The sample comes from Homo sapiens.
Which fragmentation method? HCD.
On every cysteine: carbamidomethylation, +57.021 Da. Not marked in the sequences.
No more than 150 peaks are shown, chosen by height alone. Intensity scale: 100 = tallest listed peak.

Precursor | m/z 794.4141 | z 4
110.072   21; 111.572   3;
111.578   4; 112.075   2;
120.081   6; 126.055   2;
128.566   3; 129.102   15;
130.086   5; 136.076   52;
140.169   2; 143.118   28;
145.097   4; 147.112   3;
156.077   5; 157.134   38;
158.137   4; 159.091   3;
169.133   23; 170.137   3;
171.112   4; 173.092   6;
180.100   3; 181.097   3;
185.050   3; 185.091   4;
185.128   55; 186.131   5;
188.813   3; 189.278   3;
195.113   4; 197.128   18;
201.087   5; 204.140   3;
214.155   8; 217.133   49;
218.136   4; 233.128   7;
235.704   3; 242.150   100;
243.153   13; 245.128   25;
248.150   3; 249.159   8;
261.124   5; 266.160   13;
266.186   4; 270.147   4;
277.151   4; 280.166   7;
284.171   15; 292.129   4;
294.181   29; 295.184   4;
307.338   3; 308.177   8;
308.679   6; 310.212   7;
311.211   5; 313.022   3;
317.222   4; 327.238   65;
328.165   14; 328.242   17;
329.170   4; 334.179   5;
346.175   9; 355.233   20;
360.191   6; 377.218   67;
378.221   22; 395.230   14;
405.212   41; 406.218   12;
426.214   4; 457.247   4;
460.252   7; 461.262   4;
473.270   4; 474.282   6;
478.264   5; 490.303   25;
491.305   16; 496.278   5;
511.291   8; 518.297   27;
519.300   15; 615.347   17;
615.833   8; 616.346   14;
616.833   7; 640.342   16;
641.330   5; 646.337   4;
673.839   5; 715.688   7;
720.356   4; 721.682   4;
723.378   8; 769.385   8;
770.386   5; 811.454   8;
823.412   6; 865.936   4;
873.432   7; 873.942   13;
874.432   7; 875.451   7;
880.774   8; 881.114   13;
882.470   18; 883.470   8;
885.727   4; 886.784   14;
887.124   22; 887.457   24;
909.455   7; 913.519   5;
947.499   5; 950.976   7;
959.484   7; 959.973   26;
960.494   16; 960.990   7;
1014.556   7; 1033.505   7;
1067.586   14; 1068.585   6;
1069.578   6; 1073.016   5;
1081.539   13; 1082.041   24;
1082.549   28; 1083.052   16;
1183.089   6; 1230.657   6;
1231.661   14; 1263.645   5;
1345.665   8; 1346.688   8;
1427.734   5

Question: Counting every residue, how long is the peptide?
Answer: Residue count: 29.

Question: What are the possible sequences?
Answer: IAGIYPPVTTPFTATAEVDYGKLEENLHK - 0.99

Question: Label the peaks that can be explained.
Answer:
110.072  H immonium
120.081  F immonium
129.102  y1-H2O
130.086  y1-NH3
136.076  Y immonium
147.112  y1
157.134  a2
158.137  a2 iso1
185.128  b2
186.131  b2 iso1
214.155  a3
242.150  b3
243.153  b3 iso1
266.160  y2-H2O
284.171  y2
294.181  internal-PPV
295.184  internal-PPV iso1
327.238  a4
328.165  internal-TPF-H2O
328.242  a4 iso1
329.170  internal-TPF-H2O iso1
346.175  internal-TPF
355.233  b4
395.230  internal-PPVT
405.212  internal-AGIY
406.218  internal-AGIY iso1
457.247  internal-YPPV
490.303  a5
491.305  a5 iso1
496.278  internal-PPVTT
511.291  y4
518.297  b5
519.300  b5 iso1
615.347  b6
615.833  y10++
616.346  b6 iso1
640.342  y5
769.385  y6
770.386  y6 iso1
873.432  y15++
882.470  y7
883.470  y7 iso1
950.976  y17-NH3++
959.484  y17++
1067.586  y9
1068.585  y9 iso1
1073.016  y19-NH3++
1081.539  y19++
1082.041  y19++ iso1
1082.549  y19++ iso2
1083.052  y19++ iso3
1230.657  y10
1345.665  y11
1427.734  y12-NH3

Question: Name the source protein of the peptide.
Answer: 4-hydroxy-2-oxoglutarate aldolase, mitochondrial (HOGA1, Q86XE5), residues 35 to 63.

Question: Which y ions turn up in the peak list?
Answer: y1, y2, y4, y5, y6, y7, y9, y10, y11, y15, y17 and y19.

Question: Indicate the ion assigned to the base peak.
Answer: For m/z 242.150, the assignment is b3: the first 3 residues (IAG), charge 1+.

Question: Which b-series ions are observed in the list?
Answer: b2, b3, b4, b5 and b6.